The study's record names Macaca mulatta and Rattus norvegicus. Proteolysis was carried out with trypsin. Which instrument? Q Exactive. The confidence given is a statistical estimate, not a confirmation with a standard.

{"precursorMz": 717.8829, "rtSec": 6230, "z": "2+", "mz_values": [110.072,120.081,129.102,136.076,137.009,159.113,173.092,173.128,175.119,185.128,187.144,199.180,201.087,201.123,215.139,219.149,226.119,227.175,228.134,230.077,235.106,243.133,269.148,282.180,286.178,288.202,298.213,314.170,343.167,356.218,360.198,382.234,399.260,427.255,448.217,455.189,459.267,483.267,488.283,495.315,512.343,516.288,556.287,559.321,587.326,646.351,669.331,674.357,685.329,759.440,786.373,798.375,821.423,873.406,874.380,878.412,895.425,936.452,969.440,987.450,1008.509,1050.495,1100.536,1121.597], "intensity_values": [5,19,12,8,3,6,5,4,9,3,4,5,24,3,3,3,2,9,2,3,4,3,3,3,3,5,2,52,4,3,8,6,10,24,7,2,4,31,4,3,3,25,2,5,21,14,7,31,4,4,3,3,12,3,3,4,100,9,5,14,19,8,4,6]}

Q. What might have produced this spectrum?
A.
#1 AELLLPEADGPGPR (confidence 99%)

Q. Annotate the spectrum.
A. 173.092 -> a2, 175.119 -> y1, 199.180 -> int(LL-CO), 201.087 -> b2, 227.175 -> int(LL), 243.133 -> int(EL), 286.178 -> a3, 314.170 -> b3, 356.218 -> int(ELL), 399.260 -> a4, 427.255 -> b4, 448.217 -> y9²⁺, 483.267 -> y5, 669.331 -> y7, 798.375 -> y8, 895.425 -> y9, 1008.509 -> y10, 1121.597 -> y11
Likely co-fragmented peptide: LTGFHETSNINDFSAGVANR, charge 3, m/z 717.34; its peaks: 215.139 -> b2, 360.198 -> y3, 459.267 -> y4, 516.288 -> y5, 556.287 -> b5, 587.326 -> y6, 674.357 -> y7, 685.329 -> b6, 786.373 -> b7, 821.423 -> y8, 873.406 -> b8, 936.452 -> y9, 987.450 -> b9, 1050.495 -> y10, 1100.536 -> b10